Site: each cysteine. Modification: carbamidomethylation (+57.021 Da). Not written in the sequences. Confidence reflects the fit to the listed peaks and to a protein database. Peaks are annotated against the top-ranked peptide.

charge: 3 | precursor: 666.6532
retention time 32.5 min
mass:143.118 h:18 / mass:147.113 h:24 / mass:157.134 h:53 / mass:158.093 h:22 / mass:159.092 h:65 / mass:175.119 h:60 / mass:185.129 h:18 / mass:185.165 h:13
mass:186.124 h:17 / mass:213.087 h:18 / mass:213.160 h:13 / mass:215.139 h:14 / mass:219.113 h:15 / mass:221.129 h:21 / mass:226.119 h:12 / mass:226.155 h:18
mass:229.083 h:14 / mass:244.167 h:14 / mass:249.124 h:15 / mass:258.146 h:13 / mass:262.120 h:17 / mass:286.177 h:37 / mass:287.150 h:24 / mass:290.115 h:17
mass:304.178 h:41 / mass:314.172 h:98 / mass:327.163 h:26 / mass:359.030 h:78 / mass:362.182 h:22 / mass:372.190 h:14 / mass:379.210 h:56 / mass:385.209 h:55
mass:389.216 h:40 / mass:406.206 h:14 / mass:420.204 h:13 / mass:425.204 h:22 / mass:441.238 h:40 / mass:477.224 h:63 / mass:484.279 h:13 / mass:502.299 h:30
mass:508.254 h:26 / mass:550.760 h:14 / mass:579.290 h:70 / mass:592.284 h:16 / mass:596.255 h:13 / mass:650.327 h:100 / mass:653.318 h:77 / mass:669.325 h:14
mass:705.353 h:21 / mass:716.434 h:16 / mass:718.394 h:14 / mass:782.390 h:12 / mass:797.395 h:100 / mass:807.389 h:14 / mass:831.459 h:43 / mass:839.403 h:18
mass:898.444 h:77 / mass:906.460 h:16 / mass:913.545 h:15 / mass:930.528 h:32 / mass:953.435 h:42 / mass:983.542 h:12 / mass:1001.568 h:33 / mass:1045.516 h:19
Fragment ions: 175.119 (y(1) +R), 379.210 (y(3) +FG), 508.254 (y(4) +E), 579.290 (y(5) +A), 650.327 (y(6) +A), 797.395 (y(7) +F), 898.444 (y(8) +T), 1045.516 (y(9) +F), 304.178 (b(2) +FR), 441.238 (b(3) +H), 653.318 (b(5) +PD), 327.163 (b(5)^2+), 839.403 (b(6) +W), 420.204 (b(6)^2+), 953.435 (b(7) +N), 477.224 (b(7)^2+), 550.760 (b(8)^2+ +F), 158.093 (y(1)-NH3), 362.182 (y(3)-NH3), 287.150 (b(2)-NH3), 592.284 (b(9)-H2O^2+), 213.087 (int(PD)), 219.113 (int(FA)), 221.129 (int(FT-CO)), 249.124 (int(FT)), 262.120 (int(NF)), 159.092 (imm. W)
Peptide: FRHPDWNFTFAAEFGR - confident
Formula: C95H124N26O23 | Theoretical neutral mass: 1996.9333 Da | Mass error: +2.3 ppm | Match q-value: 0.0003 | Protein: ATP-citrate lyase, beta subunit (aclB, A0A0K2G827) | Location: 216-231 | Protein's organism: Nitrospira moscoviensis | Residues the ladder does not order: F1-R2, P4-D5, F14-G15

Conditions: The material is from Nitrospira moscoviensis. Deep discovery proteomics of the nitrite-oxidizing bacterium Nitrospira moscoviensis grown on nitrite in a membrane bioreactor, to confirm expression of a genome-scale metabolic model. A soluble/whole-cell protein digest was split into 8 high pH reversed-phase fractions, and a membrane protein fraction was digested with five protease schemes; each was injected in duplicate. Recorded for this sample: strain: M-1; genome: NZ_CP011801.1; material: cells; medium: NOB mineral salts medium with nitrite; setting: membrane bioreactor, steady state; extract: membrane protein fraction (DDM solubilised). The peptides result from digestion with trypsin. Spectra from Q Exactive.